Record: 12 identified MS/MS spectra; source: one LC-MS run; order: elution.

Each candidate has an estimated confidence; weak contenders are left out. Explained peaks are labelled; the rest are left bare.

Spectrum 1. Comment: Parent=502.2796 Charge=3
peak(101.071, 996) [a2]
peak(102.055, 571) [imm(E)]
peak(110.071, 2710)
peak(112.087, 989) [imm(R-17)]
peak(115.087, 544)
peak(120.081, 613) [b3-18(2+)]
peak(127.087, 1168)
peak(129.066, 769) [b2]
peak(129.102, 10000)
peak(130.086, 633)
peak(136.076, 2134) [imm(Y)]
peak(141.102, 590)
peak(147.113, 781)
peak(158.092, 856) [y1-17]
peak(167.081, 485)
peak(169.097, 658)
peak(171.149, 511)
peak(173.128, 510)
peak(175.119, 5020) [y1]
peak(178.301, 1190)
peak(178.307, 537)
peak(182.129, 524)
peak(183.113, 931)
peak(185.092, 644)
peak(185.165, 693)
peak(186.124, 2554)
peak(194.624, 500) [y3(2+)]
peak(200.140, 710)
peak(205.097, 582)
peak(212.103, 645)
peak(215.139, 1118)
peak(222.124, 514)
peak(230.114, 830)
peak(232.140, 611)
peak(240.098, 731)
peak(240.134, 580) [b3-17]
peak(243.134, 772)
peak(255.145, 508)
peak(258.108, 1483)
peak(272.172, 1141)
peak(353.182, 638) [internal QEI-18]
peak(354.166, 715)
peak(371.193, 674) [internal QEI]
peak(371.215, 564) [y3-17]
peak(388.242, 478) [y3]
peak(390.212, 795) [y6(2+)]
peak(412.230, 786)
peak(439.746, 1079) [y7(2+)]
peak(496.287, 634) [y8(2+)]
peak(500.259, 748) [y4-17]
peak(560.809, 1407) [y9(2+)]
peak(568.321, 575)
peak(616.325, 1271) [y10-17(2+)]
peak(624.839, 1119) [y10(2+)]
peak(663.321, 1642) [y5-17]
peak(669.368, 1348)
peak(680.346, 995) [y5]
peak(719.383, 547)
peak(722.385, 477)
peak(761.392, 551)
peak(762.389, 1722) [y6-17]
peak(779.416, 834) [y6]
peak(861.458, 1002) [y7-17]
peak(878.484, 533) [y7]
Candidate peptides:
1. AGKQEIVVYEGRR | 99%

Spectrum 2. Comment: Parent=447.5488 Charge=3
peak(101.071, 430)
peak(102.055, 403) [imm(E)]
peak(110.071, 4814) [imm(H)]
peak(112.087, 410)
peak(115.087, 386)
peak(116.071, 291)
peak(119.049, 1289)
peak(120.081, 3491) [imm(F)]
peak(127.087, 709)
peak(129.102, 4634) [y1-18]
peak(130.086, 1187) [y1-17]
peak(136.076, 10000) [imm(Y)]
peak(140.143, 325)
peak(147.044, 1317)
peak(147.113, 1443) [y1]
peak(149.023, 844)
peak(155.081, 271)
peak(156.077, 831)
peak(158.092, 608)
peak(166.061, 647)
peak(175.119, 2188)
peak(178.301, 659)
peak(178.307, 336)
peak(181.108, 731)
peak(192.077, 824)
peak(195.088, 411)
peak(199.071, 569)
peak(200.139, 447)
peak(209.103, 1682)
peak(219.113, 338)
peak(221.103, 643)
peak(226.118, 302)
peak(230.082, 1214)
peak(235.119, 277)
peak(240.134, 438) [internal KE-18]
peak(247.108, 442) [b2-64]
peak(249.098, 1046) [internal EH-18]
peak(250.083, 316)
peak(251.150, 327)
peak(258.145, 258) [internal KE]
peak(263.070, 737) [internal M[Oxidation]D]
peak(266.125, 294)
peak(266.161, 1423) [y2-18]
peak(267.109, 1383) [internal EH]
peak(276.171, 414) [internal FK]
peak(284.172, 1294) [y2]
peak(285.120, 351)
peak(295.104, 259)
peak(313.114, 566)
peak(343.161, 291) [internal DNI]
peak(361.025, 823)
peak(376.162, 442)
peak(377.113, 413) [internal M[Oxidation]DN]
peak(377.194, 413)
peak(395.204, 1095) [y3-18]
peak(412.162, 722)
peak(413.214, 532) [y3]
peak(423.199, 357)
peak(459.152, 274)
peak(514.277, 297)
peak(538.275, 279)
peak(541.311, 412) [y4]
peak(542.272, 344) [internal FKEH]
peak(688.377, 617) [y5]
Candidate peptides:
1. YM[Oxidation]DNIFKEHK | 99%

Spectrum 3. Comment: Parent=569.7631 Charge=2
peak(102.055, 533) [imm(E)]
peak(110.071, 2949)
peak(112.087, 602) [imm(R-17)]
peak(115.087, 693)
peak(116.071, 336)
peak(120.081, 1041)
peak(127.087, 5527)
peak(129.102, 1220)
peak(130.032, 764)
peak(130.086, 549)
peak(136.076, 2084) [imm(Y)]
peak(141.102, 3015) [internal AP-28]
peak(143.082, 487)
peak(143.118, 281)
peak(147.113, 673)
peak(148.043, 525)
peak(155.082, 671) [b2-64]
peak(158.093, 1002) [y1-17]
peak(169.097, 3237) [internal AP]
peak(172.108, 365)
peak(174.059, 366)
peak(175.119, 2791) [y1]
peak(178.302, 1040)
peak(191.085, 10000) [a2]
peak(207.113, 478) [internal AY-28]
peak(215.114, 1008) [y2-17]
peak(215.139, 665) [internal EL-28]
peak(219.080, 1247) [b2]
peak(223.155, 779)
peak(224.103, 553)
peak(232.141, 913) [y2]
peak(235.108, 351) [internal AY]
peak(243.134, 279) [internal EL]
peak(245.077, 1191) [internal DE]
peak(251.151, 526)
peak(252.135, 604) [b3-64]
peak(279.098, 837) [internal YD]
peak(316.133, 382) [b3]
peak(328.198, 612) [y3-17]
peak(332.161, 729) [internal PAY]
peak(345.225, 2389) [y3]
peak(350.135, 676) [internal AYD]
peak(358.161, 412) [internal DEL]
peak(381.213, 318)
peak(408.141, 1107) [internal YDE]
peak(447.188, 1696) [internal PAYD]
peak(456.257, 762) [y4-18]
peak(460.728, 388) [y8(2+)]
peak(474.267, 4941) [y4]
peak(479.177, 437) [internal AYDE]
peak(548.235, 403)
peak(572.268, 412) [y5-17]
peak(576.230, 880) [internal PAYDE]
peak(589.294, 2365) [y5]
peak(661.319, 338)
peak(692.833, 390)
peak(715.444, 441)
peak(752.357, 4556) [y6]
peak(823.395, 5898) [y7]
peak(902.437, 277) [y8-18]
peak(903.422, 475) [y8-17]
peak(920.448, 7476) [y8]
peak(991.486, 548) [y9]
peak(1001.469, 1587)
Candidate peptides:
1. M[Oxidation]APAYDELGR | 99%

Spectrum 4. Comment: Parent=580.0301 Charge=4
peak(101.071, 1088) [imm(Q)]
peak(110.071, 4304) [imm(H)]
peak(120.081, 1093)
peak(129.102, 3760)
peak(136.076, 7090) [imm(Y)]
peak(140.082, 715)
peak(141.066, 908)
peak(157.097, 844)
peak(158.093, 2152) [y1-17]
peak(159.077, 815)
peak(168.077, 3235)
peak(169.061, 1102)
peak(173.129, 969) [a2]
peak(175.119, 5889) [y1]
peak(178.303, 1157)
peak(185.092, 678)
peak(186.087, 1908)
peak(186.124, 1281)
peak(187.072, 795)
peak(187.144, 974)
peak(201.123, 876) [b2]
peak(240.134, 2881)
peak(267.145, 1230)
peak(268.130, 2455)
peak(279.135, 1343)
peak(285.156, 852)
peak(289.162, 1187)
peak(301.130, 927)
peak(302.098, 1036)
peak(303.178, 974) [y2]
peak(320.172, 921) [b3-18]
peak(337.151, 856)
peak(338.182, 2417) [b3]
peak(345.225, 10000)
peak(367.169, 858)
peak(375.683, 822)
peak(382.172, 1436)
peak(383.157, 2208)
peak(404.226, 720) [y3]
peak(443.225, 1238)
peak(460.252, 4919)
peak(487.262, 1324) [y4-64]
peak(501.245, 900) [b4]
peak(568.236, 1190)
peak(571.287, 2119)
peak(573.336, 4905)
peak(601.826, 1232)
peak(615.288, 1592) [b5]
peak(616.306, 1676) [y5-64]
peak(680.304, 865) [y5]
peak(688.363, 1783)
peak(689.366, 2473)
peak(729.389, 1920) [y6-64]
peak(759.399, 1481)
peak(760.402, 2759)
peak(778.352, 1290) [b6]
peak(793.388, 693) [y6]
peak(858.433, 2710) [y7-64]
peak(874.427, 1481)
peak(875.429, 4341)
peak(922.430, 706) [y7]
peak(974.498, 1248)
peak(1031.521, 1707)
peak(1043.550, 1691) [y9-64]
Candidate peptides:
1. SLHYNYALTM[Oxidation]GKEIEM[Oxidation]TQR | 99%

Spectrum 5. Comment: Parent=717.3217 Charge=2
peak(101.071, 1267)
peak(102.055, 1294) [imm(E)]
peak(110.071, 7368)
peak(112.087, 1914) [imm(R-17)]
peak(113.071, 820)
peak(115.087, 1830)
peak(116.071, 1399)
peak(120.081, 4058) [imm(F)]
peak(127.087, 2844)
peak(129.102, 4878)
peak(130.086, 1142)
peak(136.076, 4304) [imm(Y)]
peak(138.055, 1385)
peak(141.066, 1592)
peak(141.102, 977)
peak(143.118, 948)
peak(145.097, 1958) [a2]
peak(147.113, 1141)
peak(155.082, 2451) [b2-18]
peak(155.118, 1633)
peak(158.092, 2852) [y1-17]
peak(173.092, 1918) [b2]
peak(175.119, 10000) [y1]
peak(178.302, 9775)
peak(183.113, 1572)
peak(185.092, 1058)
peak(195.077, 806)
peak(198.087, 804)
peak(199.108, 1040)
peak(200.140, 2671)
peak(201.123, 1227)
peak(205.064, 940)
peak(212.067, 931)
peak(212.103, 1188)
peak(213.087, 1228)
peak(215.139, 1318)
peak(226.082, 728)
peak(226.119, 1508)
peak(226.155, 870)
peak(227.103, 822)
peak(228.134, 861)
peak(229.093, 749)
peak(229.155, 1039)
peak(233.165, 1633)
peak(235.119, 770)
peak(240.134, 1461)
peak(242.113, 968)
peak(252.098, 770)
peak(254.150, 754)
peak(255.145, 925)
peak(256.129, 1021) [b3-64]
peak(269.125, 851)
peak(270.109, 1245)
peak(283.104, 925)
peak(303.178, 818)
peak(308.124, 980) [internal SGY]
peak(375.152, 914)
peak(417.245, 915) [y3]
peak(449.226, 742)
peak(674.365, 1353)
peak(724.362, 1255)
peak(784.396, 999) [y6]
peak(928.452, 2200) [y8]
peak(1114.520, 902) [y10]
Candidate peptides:
1. TAM[Oxidation]GEGSGYFIER | 99%

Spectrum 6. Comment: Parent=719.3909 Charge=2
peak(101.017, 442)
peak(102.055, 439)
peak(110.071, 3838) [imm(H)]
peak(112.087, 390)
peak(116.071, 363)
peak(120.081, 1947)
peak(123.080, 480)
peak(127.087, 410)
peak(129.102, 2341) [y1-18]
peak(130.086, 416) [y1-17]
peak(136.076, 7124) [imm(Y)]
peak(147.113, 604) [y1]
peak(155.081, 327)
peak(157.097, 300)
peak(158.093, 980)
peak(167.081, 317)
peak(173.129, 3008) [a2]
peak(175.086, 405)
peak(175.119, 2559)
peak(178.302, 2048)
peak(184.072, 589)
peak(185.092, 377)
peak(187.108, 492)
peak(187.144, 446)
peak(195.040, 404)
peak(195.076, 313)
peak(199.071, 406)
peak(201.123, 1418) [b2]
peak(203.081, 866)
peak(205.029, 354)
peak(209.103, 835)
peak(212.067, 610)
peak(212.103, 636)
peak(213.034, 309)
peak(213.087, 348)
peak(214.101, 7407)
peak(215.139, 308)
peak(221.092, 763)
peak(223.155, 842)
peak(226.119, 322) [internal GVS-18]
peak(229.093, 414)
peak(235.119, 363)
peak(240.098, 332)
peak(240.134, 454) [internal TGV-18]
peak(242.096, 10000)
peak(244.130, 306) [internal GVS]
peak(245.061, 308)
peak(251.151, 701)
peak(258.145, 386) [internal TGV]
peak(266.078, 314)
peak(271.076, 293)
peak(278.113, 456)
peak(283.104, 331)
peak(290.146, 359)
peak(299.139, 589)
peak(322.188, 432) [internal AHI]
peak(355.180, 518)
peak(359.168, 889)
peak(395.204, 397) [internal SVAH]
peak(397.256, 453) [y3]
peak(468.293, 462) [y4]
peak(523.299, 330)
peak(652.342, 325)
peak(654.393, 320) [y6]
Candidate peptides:
1. SLYYTGVSVAHIK | 90%

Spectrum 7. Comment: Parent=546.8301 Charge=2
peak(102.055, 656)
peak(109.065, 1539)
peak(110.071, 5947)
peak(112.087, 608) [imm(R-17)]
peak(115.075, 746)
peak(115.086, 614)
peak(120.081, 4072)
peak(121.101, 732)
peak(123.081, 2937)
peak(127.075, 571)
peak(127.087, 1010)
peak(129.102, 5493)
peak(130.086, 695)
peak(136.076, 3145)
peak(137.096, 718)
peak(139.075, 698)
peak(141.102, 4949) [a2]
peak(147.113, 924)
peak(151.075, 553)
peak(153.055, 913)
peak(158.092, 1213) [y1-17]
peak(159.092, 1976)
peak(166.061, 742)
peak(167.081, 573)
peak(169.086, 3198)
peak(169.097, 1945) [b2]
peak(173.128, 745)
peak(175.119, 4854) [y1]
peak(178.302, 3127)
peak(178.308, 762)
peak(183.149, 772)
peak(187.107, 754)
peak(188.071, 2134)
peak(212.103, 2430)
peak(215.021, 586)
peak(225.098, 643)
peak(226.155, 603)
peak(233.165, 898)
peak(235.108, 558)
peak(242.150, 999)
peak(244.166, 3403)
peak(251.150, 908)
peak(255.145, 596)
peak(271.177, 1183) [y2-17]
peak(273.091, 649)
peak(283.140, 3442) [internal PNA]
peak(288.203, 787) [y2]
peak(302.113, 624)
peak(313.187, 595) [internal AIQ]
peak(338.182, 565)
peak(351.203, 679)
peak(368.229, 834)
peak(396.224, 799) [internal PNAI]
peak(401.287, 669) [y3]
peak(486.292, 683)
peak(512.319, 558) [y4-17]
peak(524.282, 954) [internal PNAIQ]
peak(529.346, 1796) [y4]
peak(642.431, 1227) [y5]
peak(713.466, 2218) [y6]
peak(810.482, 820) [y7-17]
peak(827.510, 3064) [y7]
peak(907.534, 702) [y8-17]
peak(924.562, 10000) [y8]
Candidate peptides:
1. APPNAIQILR | 99%

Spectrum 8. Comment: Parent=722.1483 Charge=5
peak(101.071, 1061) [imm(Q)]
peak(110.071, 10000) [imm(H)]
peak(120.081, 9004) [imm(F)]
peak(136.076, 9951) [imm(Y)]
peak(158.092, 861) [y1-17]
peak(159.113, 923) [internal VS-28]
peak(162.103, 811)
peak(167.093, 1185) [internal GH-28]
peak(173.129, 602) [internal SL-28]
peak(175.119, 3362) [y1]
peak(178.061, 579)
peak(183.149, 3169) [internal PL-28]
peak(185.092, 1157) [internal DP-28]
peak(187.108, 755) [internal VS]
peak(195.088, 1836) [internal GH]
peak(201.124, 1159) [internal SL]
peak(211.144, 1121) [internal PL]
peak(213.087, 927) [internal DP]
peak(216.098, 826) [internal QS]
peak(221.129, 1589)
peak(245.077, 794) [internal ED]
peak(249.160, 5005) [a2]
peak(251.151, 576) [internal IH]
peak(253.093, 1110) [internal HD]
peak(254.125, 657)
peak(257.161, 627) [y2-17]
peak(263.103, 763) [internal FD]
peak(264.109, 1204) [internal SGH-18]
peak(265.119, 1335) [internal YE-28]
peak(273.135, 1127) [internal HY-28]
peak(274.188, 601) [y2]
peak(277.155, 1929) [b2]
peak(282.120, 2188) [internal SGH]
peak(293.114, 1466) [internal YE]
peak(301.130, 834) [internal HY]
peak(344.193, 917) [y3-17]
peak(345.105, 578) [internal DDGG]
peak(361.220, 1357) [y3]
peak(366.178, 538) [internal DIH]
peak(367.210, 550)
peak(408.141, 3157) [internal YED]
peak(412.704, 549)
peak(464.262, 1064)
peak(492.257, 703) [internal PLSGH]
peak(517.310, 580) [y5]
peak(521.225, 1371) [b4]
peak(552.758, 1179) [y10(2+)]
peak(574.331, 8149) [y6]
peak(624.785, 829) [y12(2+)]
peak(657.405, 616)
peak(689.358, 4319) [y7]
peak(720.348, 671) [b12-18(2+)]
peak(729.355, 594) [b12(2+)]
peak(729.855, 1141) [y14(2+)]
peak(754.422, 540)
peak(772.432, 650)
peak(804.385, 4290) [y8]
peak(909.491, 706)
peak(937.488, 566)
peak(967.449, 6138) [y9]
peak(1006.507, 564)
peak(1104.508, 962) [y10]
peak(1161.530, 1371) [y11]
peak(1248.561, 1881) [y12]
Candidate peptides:
1. IYEDIHDSRLQSLSQTFDPLSGHYDDGGVSVR | 90%

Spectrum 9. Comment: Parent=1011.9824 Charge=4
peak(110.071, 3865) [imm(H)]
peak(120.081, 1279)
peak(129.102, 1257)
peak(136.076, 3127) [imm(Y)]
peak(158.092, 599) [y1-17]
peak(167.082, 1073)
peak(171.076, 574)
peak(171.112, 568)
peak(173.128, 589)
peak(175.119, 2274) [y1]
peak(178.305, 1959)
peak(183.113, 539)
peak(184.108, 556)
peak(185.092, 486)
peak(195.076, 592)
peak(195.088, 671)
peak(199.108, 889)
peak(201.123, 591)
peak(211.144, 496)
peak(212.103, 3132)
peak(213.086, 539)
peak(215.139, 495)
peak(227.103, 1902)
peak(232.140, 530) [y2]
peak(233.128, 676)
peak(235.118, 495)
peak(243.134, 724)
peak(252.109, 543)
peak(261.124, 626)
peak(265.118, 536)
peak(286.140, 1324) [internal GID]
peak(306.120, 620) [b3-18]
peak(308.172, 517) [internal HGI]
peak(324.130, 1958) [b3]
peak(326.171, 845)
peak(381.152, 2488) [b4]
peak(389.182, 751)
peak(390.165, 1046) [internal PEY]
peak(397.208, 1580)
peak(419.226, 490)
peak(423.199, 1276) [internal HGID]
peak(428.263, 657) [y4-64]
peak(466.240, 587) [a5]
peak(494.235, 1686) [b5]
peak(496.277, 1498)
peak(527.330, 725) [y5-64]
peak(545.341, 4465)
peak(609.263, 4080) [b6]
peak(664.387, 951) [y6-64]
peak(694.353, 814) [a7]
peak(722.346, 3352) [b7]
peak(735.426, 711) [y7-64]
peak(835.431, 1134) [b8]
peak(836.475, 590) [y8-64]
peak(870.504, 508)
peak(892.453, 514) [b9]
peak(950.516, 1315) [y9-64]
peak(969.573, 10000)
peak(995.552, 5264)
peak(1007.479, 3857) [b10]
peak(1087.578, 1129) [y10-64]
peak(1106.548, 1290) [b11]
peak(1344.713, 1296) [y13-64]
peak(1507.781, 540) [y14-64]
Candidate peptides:
1. DAHGIDILGDVIESSTYSPNPEYYGSLHNTAHVM[Oxidation]LGR | 90%

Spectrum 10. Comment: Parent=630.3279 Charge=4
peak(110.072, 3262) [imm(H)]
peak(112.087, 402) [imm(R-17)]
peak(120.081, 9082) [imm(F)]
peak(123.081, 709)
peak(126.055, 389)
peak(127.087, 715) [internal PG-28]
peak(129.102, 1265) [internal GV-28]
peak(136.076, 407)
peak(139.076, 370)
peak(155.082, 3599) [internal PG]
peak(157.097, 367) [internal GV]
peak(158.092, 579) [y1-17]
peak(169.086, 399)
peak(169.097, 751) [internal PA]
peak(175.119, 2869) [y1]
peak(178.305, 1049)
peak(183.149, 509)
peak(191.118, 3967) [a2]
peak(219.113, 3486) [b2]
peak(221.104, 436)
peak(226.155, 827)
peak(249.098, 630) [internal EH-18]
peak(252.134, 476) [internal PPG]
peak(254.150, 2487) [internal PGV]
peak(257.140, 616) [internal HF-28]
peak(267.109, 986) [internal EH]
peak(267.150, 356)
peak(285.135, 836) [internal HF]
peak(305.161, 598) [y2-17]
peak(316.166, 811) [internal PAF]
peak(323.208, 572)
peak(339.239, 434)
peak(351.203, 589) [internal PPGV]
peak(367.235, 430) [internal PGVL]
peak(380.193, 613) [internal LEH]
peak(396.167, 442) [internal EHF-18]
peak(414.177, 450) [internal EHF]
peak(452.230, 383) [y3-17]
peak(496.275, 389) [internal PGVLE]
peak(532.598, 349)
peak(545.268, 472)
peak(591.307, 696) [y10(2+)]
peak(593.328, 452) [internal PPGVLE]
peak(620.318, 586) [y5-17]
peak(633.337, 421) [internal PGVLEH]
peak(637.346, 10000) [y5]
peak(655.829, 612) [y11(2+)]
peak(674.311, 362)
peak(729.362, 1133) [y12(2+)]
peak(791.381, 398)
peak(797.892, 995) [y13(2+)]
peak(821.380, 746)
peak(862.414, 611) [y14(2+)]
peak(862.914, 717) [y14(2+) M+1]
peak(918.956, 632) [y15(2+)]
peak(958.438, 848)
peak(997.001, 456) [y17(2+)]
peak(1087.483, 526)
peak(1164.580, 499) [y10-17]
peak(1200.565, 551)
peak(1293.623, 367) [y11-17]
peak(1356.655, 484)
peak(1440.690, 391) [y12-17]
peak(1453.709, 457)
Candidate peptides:
1. FALPPGVLEHFETATRDPAFFR | 90%

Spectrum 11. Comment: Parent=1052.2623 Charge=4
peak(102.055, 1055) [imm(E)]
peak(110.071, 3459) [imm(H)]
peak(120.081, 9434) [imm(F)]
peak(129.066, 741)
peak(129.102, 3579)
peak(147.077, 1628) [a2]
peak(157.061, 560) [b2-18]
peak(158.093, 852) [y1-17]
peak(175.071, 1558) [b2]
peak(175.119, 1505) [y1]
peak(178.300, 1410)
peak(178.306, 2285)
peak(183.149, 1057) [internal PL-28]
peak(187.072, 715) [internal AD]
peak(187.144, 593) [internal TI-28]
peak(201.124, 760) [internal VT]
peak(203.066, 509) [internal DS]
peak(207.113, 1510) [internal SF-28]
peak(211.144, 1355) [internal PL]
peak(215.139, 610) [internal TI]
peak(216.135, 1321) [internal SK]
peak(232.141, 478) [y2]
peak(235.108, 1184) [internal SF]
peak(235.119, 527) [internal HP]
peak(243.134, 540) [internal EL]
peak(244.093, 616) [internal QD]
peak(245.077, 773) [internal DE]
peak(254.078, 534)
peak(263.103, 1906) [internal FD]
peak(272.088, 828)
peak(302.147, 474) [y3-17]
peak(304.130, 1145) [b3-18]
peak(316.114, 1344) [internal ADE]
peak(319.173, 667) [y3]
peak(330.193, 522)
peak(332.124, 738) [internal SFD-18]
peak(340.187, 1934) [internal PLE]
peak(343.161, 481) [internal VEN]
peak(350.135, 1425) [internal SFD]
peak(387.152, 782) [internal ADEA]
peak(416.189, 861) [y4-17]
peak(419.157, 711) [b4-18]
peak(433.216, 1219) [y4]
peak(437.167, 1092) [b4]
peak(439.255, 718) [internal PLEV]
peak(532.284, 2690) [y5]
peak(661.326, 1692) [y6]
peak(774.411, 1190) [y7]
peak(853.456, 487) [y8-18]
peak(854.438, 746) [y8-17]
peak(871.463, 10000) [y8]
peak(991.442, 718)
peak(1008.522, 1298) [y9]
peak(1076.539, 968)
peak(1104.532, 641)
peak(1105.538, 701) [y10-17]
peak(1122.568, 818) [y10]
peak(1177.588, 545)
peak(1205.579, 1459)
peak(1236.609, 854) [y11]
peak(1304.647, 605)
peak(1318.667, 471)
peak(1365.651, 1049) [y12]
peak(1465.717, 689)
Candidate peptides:
1. SSFDSSVTIQDRVSFEELISKADEAVENNHPLEVNSGR | 90%

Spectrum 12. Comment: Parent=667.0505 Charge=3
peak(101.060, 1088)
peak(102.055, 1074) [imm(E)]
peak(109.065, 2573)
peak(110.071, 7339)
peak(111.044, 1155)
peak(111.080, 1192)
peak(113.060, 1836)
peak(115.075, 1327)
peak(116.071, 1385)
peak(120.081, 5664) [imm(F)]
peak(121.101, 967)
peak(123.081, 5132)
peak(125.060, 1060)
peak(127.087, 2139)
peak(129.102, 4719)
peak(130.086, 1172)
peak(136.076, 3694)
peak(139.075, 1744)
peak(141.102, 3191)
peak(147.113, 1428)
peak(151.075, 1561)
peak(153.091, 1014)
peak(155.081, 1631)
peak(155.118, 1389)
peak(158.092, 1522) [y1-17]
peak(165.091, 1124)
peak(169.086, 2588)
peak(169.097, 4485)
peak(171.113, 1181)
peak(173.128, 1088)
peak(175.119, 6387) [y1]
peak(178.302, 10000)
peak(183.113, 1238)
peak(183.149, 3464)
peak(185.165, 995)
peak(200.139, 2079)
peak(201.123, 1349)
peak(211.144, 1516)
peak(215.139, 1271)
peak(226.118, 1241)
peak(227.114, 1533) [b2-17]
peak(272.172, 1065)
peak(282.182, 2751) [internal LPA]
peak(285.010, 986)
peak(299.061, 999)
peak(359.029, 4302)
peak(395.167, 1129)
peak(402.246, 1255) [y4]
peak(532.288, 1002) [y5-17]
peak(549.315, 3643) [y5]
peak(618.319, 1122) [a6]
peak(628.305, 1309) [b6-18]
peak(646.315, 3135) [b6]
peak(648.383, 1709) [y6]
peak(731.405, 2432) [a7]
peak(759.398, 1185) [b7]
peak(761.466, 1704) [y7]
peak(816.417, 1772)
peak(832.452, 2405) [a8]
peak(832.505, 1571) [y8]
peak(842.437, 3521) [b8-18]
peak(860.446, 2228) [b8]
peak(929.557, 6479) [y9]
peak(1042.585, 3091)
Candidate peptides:
1. SRVESSLTPLPALVFGLGR | 99%

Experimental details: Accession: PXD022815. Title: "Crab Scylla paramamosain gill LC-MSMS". Biological source: Scylla paramamosain. Enzyme: trypsin. MS2 spectra: HCD, acquired on Orbitrap Fusion Lumos.